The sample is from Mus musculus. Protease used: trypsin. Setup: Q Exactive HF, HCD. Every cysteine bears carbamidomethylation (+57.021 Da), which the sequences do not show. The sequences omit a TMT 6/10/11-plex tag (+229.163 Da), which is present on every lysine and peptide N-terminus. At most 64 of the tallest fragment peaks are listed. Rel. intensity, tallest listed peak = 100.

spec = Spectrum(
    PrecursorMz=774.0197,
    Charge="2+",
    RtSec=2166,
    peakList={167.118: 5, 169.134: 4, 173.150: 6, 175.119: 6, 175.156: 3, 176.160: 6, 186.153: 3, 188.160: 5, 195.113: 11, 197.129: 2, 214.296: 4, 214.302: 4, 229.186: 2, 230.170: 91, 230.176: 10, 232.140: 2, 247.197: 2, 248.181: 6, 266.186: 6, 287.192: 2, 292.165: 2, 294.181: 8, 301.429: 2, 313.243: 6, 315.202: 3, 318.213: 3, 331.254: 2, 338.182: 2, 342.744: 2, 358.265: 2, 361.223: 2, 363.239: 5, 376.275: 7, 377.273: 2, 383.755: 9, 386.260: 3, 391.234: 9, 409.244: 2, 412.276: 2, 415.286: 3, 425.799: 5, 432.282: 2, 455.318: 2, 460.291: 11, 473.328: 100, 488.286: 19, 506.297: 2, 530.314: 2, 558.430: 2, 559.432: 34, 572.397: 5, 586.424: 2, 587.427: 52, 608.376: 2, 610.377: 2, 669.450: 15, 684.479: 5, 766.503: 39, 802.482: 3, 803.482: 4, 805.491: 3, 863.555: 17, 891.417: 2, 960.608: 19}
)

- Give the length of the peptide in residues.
  The peptide is 8 residues long.

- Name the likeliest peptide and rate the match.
  KPPPPVPK - near certain

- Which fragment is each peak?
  {"internal PP-CO": 167.118, "internal PV-CO": 169.134, "internal PP": 195.113, "internal PV": 197.129, "tag ion": 230.170, "internal PPP": 292.165, "internal PPV": 294.181, "y1-H2O": 358.265, "y1": 376.275, "y5^2": 383.755, "internal PPPV": 391.234, "y6^2": 432.282, "y2-H2O": 455.318, "y2": 473.328, "internal PPPPV": 488.286, "a1": 559.432, "y3": 572.397, "b1": 587.427, "y4": 669.450, "b2": 684.479, "y5": 766.503, "y6": 863.555, "y7": 960.608}

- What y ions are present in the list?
  y1, y2, y3, y4, y5, y6 and y7.

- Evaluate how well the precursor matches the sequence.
  The m/z calculates to 774.0180, so the error is +2.1 ppm.

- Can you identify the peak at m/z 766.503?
  At m/z 766.503 the ion is y5, which denotes the last 5 residues (PPVPK), charge 1+.

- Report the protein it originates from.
  Disks large-associated protein 4 (Dlgap4, B1AZP2), residues 924 to 931.